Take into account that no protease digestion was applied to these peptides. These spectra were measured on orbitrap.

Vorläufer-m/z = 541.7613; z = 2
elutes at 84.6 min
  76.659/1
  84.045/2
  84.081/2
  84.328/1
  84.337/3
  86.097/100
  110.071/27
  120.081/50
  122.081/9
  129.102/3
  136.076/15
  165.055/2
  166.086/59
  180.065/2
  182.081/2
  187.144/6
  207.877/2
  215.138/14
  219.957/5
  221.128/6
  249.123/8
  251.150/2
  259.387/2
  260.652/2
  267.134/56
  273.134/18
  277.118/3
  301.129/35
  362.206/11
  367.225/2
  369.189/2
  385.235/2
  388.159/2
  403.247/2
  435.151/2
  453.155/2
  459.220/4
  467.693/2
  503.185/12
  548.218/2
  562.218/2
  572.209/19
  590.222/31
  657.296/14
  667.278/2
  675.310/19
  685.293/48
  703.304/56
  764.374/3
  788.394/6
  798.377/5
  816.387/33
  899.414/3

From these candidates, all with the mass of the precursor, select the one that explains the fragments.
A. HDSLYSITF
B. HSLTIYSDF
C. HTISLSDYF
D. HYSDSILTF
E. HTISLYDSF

Answer: D
b and y ions with a match: 5 for A, 2 for B, 2 for C, 9 for D and 2 for E.

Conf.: confident, 99%
Assignments:
mz,ion
166.086,y1 +F
267.134,y2 +T
301.129,b2 +HY
388.159,b3 +S
503.185,b4 +D
590.222,b5 +S
703.304,b6 +I
816.387,b7 +L
459.220,b8 2+ +T
249.123,y2-H2O
362.206,y3-H2O
764.374,y7-H2O
572.209,b5-H2O
685.293,b6-H2O
798.377,b7-H2O
273.134,a2
675.310,a6
788.394,a7
187.144,LT-CO internal
215.138,LT internal
86.097,L/I immonium
110.071,H immonium
120.081,F immonium
136.076,Y immonium